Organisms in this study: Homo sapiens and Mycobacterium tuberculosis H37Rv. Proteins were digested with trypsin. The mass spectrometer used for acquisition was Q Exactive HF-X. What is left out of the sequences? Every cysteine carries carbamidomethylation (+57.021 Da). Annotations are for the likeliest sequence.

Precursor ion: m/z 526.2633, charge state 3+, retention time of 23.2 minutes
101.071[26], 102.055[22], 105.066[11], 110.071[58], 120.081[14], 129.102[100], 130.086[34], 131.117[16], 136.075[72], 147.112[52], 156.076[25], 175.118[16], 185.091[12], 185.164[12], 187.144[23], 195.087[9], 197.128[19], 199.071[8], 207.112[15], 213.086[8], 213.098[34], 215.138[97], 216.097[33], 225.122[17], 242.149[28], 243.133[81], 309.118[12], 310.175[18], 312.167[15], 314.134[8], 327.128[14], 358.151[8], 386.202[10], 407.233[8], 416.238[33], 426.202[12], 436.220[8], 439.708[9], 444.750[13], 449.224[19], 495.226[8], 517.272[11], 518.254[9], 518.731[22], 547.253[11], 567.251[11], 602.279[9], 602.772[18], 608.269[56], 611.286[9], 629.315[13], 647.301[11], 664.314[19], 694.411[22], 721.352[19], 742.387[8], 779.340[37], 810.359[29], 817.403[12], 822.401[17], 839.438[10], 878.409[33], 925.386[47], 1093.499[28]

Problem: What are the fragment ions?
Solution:
ion	m/z
y1	156.076
y2	213.098
y3	312.167
y4	449.224
y6	664.314
y7	779.340
y8	878.409
y8++	439.708
y10	1093.499
y10++	547.253
y11++	611.286
b2	243.133
y2-H2O	195.087
y9-NH3++	495.226
y11-H2O++	602.279
y11-NH3++	602.772
b2-H2O	225.122
a2	215.138
Q immonium	101.071
E immonium	102.055
H immonium	110.071

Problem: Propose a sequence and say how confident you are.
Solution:
1. LEIQSQVDSQHVGH, 99%

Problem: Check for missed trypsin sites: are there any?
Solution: The peptide contains none.

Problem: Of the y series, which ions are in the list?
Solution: y1, y2, y3, y4, y6, y7, y8, y10 and y11.

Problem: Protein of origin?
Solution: Apolipoprotein B-100 (APOB, P04114, Homo sapiens), residues 2986 to 2999.

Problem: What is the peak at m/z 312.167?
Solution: The ion y3 accounts for m/z 312.167: the last 3 residues (VGH), charge 1+.